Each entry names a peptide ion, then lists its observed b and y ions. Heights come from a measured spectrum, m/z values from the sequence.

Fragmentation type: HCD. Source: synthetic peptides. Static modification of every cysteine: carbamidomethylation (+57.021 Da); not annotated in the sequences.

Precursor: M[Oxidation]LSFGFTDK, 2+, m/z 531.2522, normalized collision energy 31
x: 147.113; ab: 11; annotation: y1
x: 261.127; ab: 34; annotation: b2
x: 262.140; ab: 14; annotation: y2
x: 348.159; ab: 10; annotation: b3
x: 363.187; ab: 25; annotation: y3
x: 510.256; ab: 8; annotation: y4
x: 567.277; ab: 36; annotation: y5
x: 714.346; ab: 33; annotation: y6
x: 801.378; ab: 100; annotation: y7
x: 914.462; ab: 15; annotation: y8

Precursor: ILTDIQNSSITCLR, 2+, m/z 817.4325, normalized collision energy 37
x: 175.119; ab: 32; annotation: y1
x: 227.175; ab: 82; annotation: b2
x: 288.203; ab: 12; annotation: y2
x: 328.223; ab: 11; annotation: b3
x: 443.250; ab: 36; annotation: b4
x: 448.234; ab: 21; annotation: y3
x: 549.281; ab: 47; annotation: y4
x: 556.334; ab: 3; annotation: b5
x: 662.365; ab: 20; annotation: y5
x: 749.397; ab: 43; annotation: y6
x: 836.429; ab: 62; annotation: y7
x: 950.472; ab: 99; annotation: y8
x: 1078.531; ab: 100; annotation: y9
x: 1191.615; ab: 39; annotation: y10
x: 1306.642; ab: 26; annotation: y11
x: 1407.690; ab: 37; annotation: y12
x: 1520.774; ab: 3; annotation: y13

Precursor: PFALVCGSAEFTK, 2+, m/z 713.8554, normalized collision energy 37
x: 147.113; ab: 10; annotation: y1
x: 245.128; ab: 75; annotation: b2
x: 248.160; ab: 14; annotation: y2
x: 316.166; ab: 100; annotation: b3
x: 395.229; ab: 24; annotation: y3
x: 429.250; ab: 20; annotation: b4
x: 450.200; ab: 1; annotation: y8++
x: 524.271; ab: 12; annotation: y4
x: 528.318; ab: 4; annotation: b5
x: 595.309; ab: 9; annotation: y5
x: 682.341; ab: 5; annotation: y6
x: 739.362; ab: 17; annotation: y7
x: 899.393; ab: 35; annotation: y8
x: 998.461; ab: 21; annotation: y9
x: 1032.482; ab: 1; annotation: b10
x: 1111.545; ab: 9; annotation: y10
x: 1182.582; ab: 13; annotation: y11
x: 1329.651; ab: 4; annotation: y12